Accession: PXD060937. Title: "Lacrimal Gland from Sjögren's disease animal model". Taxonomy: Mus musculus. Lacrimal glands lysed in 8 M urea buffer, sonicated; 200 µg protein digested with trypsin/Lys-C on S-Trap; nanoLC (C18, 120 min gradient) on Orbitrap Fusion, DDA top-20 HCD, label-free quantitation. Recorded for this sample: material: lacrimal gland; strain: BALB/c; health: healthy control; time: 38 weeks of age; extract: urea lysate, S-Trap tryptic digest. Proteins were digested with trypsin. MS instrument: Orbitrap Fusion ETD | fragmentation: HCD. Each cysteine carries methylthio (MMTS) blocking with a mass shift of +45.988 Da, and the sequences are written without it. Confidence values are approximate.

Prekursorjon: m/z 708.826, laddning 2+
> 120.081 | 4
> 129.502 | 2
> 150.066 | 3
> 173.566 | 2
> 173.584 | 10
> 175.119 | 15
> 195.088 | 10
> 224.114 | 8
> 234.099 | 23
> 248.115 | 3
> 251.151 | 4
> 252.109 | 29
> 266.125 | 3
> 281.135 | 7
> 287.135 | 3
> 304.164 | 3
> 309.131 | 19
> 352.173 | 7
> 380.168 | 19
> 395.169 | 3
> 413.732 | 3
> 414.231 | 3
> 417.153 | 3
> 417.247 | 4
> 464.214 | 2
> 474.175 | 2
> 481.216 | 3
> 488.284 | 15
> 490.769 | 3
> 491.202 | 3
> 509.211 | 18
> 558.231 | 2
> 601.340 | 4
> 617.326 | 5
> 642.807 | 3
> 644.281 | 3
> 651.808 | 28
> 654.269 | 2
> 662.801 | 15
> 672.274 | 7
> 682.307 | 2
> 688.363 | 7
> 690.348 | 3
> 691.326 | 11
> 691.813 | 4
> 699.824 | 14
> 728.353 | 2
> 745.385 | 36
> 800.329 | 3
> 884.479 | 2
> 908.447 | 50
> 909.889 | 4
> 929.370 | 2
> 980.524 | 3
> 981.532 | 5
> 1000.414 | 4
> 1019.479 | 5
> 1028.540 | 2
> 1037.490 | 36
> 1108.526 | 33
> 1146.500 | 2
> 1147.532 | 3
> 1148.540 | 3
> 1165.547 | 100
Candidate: GGHGAEYGAEALER
Probability: 0.99
Calculated monoisotopic mass: 1415.6430 Da
Explained intensity: 84%
Bonds covered: 12 of 13
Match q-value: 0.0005
Observed mass: 1415.637 Da
Termini: one end was not made by the enzyme
Ions assigned: y1 (175.119); y2 (304.164); y3 (417.247); y4 (488.284); y5 (617.326); y6 (688.363); y7 (745.385); y8 (908.447); y9 (1037.490); y10 (1108.526); y11 (1165.547); y12^2+ (651.808); b3 (252.109); b4 (309.131); b5 (380.168); b6 (509.211); b7 (672.274); b9 (800.329); b10 (929.370); b11 (1000.414); y2-NH3 (287.135); y7-NH3 (728.353); y9-H2O (1019.479); y11-H2O (1147.532); y12-H2O^2+ (642.807); b3-H2O (234.099); b6-H2O (491.202); b7-H2O (654.269); a3 (224.114); a4 (281.135); a5 (352.173); a6 (481.216); a7 (644.281); precursor-H2O^2+ (699.824); GH internal (195.088); HGA internal (266.125); HGAE internal (395.169); y11-H2O M+1 (1148.540)